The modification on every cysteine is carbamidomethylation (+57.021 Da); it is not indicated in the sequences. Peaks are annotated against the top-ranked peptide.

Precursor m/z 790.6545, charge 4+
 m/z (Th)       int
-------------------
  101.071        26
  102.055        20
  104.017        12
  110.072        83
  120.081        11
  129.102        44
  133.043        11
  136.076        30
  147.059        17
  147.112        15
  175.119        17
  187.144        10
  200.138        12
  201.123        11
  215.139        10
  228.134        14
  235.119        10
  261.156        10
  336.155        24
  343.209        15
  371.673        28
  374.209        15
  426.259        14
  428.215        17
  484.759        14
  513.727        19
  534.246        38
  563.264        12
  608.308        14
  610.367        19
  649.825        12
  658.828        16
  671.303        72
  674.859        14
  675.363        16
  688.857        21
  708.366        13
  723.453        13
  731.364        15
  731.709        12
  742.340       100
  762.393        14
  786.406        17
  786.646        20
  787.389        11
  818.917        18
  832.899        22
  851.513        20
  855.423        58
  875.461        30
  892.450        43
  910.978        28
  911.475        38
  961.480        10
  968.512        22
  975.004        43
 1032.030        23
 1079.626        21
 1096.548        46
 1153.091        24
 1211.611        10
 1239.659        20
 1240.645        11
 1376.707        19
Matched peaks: y1 +R at 175.12, y3 +QA at 374.21, y4 +C at 534.25, y5 +H at 671.30, y5++ at 336.16, y6 +A at 742.34, y6++ at 371.67, y7 +I at 855.42, y7++ at 428.22, y8 +L at 968.51, y8++ at 484.76, y10 +NE at 1211.61, y13++ +LAQ at 762.39, y15++ +PY at 892.45, b3 +SVR at 343.21, b6 +PAV at 610.37, b7 +L at 723.45, b8 +Q at 851.51, b8++ at 426.26, b10 +VE at 1079.63, b11 +C at 1239.66, b12 +H at 1376.71, b12++ at 688.86, b14++ +PY at 818.92, b15++ +L at 875.46, b16++ +A at 910.98, b17++ +Q at 975.00, b18++ +N at 1032.03, b19++ +E at 1096.55, b19+++ at 731.36, b20++ +L at 1153.09, p-NH3++++ at 786.41, QV-CO internal at 200.14, QV internal at 228.13, HP internal at 235.12, Q immonium at 101.07, E immonium at 102.06, H immonium at 110.07, C(cam) immonium at 133.04, Y immonium at 136.08, b16++ isotope at 911.48
Call: SVRPAVLQVECHPYLAQNELIAHCQAR
ID confidence: very high
PTMs: only the fixed ones
Chemical formula: C136H219N43O40S2
Theoretical neutral mass: 3158.5866 Da
Precursor error: +0.7 ppm
Cleavages seen: 19 of 26
Observed mass: 3158.589 Da
Order taken from the database: S1-R3, P4-V6, V9-E10, P13-Y14, Q25-A26

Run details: Derived from Homo sapiens. The sample: material: ejaculated spermatozoa. Peptides were fragmented with HCD.